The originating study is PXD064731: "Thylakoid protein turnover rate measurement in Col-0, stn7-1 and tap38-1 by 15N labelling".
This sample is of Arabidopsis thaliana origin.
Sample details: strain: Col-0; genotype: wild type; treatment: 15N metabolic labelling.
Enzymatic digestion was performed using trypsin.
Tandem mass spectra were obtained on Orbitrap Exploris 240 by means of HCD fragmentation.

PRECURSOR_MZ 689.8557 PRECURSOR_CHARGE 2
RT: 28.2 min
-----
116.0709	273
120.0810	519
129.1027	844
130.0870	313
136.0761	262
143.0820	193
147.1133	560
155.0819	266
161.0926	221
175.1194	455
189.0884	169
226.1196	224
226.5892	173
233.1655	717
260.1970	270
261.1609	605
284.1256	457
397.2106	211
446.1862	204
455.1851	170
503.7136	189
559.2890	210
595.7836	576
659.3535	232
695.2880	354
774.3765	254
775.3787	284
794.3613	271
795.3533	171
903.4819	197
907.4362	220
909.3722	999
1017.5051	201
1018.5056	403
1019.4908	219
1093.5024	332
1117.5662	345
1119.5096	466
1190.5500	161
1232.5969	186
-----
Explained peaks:
ion	m/z
b8+	909.3722
y1-H2O+	129.1027
y1+	147.1133
imm(F)	120.0810
b10+	1119.5096
y10-H2O+	1117.5662
y1-NH3+	130.0870
y2+	260.1970
y10-H2O++	559.2890
b8-H2O++	446.1862
b9++	503.7136
b11+	1232.5969
b8++	455.1851
Top candidate: SRFDDSSNPLLK
Confidence: 0.90
Matched intensity: 39%; Cleavages seen: 4 of 11; Order not fixed by the main ion series: S1-N8
Apparently also in the isolation window: STPGELVMC[+57.0215]QEK (2+), giving b2+ 189.0884, y5+ 695.2880, y6+ 794.3613, y7+ 907.4362, y9+ 1093.5024, y10+ 1190.5500